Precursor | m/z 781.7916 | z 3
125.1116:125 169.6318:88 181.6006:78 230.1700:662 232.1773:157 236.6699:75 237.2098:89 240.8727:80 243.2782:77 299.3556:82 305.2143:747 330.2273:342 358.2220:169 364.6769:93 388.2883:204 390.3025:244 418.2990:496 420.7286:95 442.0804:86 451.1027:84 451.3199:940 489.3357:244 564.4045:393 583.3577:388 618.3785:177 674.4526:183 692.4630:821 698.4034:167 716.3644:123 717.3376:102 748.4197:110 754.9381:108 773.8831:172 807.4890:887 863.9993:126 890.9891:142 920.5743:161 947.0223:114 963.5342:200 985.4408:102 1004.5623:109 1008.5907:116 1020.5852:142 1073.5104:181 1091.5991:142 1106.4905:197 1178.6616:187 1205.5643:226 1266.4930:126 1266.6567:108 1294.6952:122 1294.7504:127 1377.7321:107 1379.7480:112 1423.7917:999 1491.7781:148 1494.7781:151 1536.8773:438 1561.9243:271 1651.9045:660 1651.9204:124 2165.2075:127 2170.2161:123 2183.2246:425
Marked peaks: 305.2143: cleaved tag; 390.3025: a1; 418.2990: b1; 451.3199: y1; 489.3357: b2; 564.4045: y2; 583.3577: b5++; 618.3785: b3; 674.4526: y3-H2O; 692.4630: y3; 748.4197: int(AEK(tmtpro)D); 807.4890: y4; 920.5743: y5; 947.0223: b11++; 963.5342: y11++; 1178.6616: y7; 1294.7504: b6; 1423.7917: b7; 1536.8773: b8; 1651.9045: b9
ID: (tmtpro)-IAEK(tmtpro)DEEIDQLK(tmtpro)
Confidence: 0.99
Not ruled out: -
Molecular formula: C85[13C]21H178N18[15N]6O33; Precursor error: +0.6 ppm; Matched intensity: 56%; Bonds covered: 10 of 11; Stretches of unproven order: K4-D5

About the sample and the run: Taxon: Mus musculus. The enzyme used for digestion was trypsin. The mass spectrometer used for acquisition was Orbitrap Fusion Lumos.